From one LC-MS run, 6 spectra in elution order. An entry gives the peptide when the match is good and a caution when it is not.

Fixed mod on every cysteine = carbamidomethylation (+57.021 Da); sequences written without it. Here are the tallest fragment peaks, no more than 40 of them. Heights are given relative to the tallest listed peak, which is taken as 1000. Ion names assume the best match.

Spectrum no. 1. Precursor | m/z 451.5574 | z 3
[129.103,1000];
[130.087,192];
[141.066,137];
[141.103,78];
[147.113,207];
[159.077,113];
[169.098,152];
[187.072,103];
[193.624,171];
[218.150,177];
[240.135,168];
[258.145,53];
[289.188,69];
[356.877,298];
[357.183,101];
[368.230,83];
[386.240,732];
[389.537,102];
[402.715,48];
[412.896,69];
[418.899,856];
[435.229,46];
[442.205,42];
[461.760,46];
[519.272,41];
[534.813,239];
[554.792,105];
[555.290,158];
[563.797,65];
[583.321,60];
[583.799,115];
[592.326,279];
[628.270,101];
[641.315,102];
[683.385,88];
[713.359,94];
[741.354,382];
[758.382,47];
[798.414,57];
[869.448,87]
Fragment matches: 147.113 (y1), 218.150 (y2), 289.188 (y3), 386.240 (y4), 193.624 (y4^2+), 583.799 (y10^2+), 389.537 (y10^3+), 641.315 (y11^2+), 187.072 (b2), 129.103 (y1-H2O), 130.087 (y1-NH3), 368.230 (y4-H2O), 534.813 (y10-H3PO4^2+), 592.326 (y11-H3PO4^2+), 628.270 (b6-H3PO4), 741.354 (b7-H3PO4), 869.448 (b8-H3PO4), 435.229 (b8-H3PO4^2+), 519.272 (b10-H3PO4^2+), 554.792 (b11-H3PO4^2+), 159.077 (a2), 418.899 (precursor-H3PO4^3+), 141.103 (internal-PA-CO), 169.098 (internal-PA), 240.135 (internal-PAA)
Peptide matches:
  ADSRES(ph)LKPAAK	likely, 80%
  ADS(ph)RESLKPAAK	unlikely, 20%
Organism: Homo sapiens

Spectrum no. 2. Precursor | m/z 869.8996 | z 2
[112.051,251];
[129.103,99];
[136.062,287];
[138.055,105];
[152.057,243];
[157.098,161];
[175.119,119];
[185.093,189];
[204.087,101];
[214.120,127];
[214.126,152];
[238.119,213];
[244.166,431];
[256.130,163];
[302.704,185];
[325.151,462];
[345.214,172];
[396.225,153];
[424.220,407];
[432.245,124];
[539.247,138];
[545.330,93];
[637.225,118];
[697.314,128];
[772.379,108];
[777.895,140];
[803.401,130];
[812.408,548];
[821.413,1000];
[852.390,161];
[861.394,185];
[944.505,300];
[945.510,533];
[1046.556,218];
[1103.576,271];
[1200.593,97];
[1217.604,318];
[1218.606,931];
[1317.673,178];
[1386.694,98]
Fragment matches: 244.166 (y2), 345.214 (y3), 432.245 (y4), 545.330 (y5), 944.505 (y9), 1217.604 (y12), 185.093 (b2), 256.130 (b3), 637.225 (b6), 129.103 (y1-H2O), 238.119 (b3-H2O), 325.151 (b4-H3PO4), 424.220 (b5-H3PO4), 539.247 (b6-H3PO4), 697.314 (b8-H3PO4), 157.098 (a2), 861.394 (precursor-NH3^2+)
Peptide matches:
  SPAS(ph)VN(deam)GTPSSQLSTPK	probable, 90%
Precursor mass error: +1.4 ppm | Bond coverage: 9 of 16 | Organism: Homo sapiens

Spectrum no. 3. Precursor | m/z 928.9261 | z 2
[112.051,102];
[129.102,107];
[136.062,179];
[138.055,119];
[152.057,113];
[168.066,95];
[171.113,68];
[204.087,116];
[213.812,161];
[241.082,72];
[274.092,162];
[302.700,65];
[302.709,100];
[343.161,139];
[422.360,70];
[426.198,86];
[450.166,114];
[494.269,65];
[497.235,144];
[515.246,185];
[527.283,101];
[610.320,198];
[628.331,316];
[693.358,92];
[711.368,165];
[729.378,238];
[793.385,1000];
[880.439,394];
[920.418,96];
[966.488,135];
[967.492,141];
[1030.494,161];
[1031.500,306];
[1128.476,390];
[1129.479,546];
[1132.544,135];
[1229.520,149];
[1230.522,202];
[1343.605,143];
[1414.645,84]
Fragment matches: 793.385 (y7), 1128.476 (y10), 1229.520 (y11), 343.161 (b4), 515.246 (b6), 628.331 (b7), 729.378 (b8), 1030.494 (y10-H3PO4), 426.198 (b5-H2O), 497.235 (b6-H2O), 610.320 (b7-H2O), 711.368 (b8-H2O), 966.488 (b11-H3PO4), 171.113 (a2), 920.418 (precursor-NH3^2+), 527.283 (internal-PGSTAI), 967.492 (b11-H3PO4 iso1), 1129.479 (y10 iso1), 1230.522 (y11 iso1)
Peptide matches:
  TPGSTAITPGT(ph)PPSYSSR	probable, 90%
Precursor mass error: +1.3 ppm | Bond coverage: 5 of 17 | Organism: Homo sapiens | Specificity: one end was not made by the enzyme

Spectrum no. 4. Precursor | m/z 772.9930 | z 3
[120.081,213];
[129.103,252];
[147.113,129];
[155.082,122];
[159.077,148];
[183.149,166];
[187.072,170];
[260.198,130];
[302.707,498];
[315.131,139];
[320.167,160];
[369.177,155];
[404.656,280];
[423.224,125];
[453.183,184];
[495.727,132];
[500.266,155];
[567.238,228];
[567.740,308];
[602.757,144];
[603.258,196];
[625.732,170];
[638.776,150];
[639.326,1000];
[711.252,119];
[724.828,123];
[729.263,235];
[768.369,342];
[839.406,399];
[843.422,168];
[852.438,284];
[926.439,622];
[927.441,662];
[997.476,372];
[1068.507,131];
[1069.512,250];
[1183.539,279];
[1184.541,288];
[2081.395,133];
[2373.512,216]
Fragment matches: 639.326 (y5), 320.167 (y5^2+), 768.369 (y6), 839.406 (y7), 926.439 (y8), 997.476 (y9), 1068.507 (y10), 1183.539 (y11), 729.263 (b7-H3PO4), 423.224 (internal-PPID), 120.081 (imm. F), 927.441 (y8 iso1), 1184.541 (y11 iso1)
Peptide matches:
  TCHSSSS(ph)PPIDAASAEPYGFR	possible, 45%
  TCHSSS(ph)SPPIDAASAEPYGFR	unlikely, 15%
  TCHS(ph)SSSPPIDAASAEPYGFR	unlikely, 10%
  T(ph)CHSSSSPPIDAASAEPYGFR	unlikely, 10%

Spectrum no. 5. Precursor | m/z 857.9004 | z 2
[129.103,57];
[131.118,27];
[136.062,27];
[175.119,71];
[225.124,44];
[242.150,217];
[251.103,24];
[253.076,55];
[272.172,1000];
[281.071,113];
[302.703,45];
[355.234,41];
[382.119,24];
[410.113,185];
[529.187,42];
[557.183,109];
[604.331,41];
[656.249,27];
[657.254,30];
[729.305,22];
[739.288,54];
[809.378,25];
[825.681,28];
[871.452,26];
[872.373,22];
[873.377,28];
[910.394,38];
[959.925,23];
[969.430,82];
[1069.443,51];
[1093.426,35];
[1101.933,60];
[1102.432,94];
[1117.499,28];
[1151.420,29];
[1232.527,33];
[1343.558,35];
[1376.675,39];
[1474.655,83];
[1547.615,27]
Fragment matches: 604.331 (y6), 872.373 (y8), 969.430 (y9), 242.150 (b2), 355.234 (b3), 129.103 (y1-H2O), 871.452 (y9-H3PO4), 225.124 (b2-NH3)
Peptide matches:
  IQLEDFPTS(ph)PTSTAK	likely, 80%
  IQLEDFPT(ph)SPTSTAK	unlikely, 10%
Organism: Homo sapiens

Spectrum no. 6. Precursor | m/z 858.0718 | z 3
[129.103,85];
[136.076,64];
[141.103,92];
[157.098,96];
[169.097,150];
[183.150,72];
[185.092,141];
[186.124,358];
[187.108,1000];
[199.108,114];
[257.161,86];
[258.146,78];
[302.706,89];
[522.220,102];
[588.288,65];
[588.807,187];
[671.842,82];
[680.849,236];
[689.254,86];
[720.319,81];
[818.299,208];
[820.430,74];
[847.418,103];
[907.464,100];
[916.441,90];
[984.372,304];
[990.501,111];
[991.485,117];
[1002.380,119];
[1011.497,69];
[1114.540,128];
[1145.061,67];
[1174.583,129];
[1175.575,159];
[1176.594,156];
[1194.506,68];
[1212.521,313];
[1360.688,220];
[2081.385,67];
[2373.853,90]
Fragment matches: 187.108 (y2), 258.146 (y3), 820.430 (y8), 907.464 (y9), 1176.594 (y12), 588.807 (y12^2+), 1360.688 (y14), 680.849 (y14^2+), 199.108 (b2), 689.254 (b6), 818.299 (b7), 1002.380 (b9), 1212.521 (b11), 169.097 (y2-H2O), 671.842 (y14-H2O^2+), 720.319 (b7-H3PO4), 984.372 (b9-H2O), 1114.540 (b11-H3PO4), 1194.506 (b11-H2O), 157.098 (internal-PS-CO), 185.092 (internal-PS)
Peptide matches:
  TPS(ph)PPEEPSPLPSPTASPNHTLAPA	probable, 85%
Precursor mass error: +1.6 ppm | Bond coverage: 10 of 24 | Organism: Homo sapiens | Specificity: one end was not made by the enzyme

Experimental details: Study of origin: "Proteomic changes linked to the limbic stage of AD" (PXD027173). The sample was taken from Homo sapiens. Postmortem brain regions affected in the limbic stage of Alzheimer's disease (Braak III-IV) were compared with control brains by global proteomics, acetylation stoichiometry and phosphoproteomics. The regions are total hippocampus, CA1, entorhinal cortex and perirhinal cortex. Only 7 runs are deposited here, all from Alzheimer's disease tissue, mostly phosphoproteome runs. Experimental condition: material: brain tissue, hippocampal formation; clinical group: Alzheimer's disease (Braak stage III-IV); extract: Fe(III)-IMAC phosphopeptide enrichment. The protein sample was treated with trypsin for digestion. Recorded with HCD fragmentation (instrument: Q Exactive HF).